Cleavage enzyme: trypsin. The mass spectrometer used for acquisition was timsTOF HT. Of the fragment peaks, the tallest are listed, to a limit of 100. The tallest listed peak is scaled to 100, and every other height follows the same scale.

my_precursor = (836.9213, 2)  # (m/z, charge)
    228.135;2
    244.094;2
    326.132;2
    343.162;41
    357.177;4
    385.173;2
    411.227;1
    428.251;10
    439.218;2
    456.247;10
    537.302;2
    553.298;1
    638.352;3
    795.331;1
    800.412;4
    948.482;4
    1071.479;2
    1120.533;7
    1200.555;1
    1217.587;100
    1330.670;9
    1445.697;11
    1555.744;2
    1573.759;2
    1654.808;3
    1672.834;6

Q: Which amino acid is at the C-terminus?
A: Lysine, symbol K.

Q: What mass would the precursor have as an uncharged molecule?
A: The neutral mass is 1671.828 Da, from (m/z − 1.00728) × 2.

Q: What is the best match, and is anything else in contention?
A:
- VQDLPGDFYTNYLK, probability 99%

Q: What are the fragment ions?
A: 537.302 [y4], 638.352 [y5], 948.482 [y7], 1120.533 [y9], 1217.587 [y10], 1330.670 [y11], 1445.697 [y12], 1573.759 [y13], 228.135 [b2], 343.162 [b3], 456.247 [b4], 553.298 [b5], 1200.555 [y10-NH3], 1555.744 [y13-H2O], 326.132 [b3-NH3], 439.218 [b4-NH3], 428.251 [a4], 1672.834 [p], 244.094 [int. QD], 357.177 [int. QDL]

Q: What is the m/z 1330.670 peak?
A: m/z 1330.670, ion y11, the last 11 residues (LPGDFYTNYLK), charge 1+.

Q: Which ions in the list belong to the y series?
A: y4, y5, y7, y9, y10, y11, y12 and y13.

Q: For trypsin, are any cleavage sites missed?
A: No missed sites.